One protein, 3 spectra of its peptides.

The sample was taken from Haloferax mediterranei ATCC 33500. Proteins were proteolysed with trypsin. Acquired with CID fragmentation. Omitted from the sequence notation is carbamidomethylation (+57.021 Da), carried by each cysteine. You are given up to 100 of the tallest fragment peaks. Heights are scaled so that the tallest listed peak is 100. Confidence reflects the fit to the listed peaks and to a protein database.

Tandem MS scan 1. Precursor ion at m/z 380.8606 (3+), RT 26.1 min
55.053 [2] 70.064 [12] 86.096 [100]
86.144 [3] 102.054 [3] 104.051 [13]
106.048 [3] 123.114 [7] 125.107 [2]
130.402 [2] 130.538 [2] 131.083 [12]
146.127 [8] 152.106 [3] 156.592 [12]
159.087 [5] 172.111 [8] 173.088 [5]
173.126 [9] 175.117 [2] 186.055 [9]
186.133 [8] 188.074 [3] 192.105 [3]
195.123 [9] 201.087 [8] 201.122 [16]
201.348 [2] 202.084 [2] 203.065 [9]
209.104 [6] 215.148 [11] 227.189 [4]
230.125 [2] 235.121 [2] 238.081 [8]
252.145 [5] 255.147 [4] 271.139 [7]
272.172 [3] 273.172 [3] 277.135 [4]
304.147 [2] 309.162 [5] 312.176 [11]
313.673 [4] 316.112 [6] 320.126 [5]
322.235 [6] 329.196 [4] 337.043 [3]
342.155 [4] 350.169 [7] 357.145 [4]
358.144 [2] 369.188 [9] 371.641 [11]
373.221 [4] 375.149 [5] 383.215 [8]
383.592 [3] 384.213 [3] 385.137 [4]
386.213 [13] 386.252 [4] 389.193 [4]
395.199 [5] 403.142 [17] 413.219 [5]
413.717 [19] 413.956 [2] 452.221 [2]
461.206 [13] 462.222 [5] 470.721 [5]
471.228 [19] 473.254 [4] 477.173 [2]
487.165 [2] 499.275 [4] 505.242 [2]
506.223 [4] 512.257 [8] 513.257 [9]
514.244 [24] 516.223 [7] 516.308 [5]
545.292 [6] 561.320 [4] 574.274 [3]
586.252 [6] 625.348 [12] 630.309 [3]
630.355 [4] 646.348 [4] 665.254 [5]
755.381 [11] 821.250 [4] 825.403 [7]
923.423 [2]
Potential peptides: {"LSDAELEAHR": "99%"}
Ions assigned:
  175.117 y1+
  312.176 y2+
  156.592 y2++
  383.215 y3+
  512.257 y4+
  625.348 y5+
  825.403 y7+
  413.219 y7++
  470.721 y8++
  514.244 y9++
  201.122 b2+
  516.223 b5+
  369.188 y6-NH3++
  923.423 y8-NH3+
  462.222 y8-NH3++
  505.242 y9-H2O++
  173.126 a2+
  316.112 int(DAE)
  403.142 int(SDAE)
  86.096 imm(L/I)
  102.054 imm(E)

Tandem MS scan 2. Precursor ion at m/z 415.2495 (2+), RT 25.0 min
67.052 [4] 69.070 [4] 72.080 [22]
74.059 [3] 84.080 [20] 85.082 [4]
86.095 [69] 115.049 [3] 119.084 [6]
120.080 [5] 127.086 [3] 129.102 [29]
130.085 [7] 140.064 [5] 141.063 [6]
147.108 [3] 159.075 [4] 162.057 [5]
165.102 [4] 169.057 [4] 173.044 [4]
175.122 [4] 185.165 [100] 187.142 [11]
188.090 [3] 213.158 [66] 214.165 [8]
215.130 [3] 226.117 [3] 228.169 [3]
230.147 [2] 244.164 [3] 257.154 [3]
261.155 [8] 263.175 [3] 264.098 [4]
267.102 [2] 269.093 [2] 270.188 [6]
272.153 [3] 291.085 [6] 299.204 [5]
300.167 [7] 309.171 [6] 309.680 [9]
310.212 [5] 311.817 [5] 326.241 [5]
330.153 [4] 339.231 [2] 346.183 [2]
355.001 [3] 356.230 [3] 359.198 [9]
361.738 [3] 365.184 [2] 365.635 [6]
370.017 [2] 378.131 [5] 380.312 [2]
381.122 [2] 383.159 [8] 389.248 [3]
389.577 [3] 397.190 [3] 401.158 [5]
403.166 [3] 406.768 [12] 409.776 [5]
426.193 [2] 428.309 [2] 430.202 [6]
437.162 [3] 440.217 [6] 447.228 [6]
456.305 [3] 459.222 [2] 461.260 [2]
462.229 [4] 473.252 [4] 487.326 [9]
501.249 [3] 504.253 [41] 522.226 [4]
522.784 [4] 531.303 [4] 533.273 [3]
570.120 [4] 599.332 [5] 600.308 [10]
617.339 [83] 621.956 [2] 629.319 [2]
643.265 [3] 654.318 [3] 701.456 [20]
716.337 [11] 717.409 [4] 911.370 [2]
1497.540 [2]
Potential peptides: {"IVLGTGNR": "99%"}
Ions assigned:
  175.122 y1+
  346.183 y3+
  447.228 y4+
  504.253 y5+
  617.339 y6+
  309.171 y6++
  213.158 b2+
  326.241 b3+
  430.202 y4-NH3+
  599.332 y6-H2O+
  600.308 y6-NH3+
  300.167 y6-H2O++
  185.165 a2+
  159.075 int(GT)
  72.080 imm(V)
  74.059 imm(T)
  86.095 imm(L/I)

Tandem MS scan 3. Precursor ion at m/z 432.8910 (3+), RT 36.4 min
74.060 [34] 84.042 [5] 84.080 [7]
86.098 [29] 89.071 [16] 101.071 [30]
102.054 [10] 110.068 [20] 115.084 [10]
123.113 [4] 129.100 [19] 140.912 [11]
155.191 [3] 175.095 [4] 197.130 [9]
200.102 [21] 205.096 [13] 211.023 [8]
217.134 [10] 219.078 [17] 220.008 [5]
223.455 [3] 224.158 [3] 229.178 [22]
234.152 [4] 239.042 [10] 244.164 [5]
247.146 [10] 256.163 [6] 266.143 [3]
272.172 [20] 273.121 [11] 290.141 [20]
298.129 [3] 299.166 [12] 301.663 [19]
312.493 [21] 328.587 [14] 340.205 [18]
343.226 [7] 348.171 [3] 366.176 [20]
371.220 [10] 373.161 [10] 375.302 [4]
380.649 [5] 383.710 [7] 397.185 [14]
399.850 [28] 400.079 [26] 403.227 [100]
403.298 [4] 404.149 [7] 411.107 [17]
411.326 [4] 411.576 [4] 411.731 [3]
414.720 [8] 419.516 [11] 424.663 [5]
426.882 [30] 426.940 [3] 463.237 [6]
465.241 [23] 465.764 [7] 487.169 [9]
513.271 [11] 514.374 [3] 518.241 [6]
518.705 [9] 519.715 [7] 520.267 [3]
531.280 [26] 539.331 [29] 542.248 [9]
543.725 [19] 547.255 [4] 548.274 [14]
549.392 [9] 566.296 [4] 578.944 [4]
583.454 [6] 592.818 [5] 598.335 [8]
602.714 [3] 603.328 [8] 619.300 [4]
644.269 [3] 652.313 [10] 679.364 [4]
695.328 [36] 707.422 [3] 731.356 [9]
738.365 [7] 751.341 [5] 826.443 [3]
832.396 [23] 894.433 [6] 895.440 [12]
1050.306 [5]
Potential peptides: {"HLDVTEAQIDR": "99%"}
Ions assigned:
  290.141 y2+
  403.227 y3+
  531.280 y4+
  266.143 y4++
  301.663 y5++
  731.356 y6+
  832.396 y7+
  366.176 b3+
  465.241 b4+
  566.296 b5+
  695.328 b6+
  348.171 b6++
  894.433 b8+
  273.121 y2-NH3+
  513.271 y4-H2O+
  548.274 b5-H2O+
  426.882 parent-H2O+++
  74.060 imm(T)
  84.042 imm(E-H2O)
  86.098 imm(L/I)
  101.071 imm(Q)
  102.054 imm(E)
  110.068 imm(H)

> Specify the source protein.
NH(3)-dependent NAD(+) synthetase (nadE, I3R5Z8).

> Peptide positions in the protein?
LSDAELEAHR (17-26), IVLGTGNR (148-155), HLDVTEAQIDR (243-253).

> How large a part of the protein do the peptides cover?
11% of the sequence (29 out of 276 residues).